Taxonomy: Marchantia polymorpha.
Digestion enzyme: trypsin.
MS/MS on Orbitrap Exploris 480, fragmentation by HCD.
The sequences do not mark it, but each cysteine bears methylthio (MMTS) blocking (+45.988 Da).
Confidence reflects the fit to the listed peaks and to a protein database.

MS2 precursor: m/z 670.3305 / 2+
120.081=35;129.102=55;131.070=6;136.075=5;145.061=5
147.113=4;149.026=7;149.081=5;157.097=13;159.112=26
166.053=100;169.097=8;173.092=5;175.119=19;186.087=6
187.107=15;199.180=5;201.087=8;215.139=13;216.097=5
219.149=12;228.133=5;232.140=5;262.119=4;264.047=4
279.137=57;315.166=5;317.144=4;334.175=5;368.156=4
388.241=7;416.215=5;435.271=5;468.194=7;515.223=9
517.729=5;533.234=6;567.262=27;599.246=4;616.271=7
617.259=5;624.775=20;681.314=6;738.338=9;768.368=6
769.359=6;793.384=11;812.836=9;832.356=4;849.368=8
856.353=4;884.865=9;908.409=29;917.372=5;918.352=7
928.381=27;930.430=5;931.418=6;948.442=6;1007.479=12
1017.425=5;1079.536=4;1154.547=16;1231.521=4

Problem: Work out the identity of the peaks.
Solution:
y1+ +M[Oxidation]	166.053
y2+ +I	279.137
b2+ +EA	201.087
b5+ +ANF	533.234
b8+ +TSQ	849.368
b9+ +V	948.442
y2-CH4SO+	215.139
b4-H2O+	368.156
b5-H2O+	515.223
b6-H2O+	616.271
b6-NH3+	617.259
b9-H2O+	930.430
b9-NH3+	931.418
a2+	173.092
int(SQV)	315.166
int(TSQ)	317.144
int(TSQV)	416.215
immonium F	120.081

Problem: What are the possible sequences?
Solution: EAANFTSQVIIM[Oxidation]
Confidence in the match: 99%
Close rivals: none

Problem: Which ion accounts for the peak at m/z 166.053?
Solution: m/z 166.053 corresponds to y1+, i.e. the last residue (M), charge 1+.

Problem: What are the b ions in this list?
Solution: b2, b5, b8 and b9.

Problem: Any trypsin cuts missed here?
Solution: No missed sites.

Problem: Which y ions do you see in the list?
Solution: y1 and y2.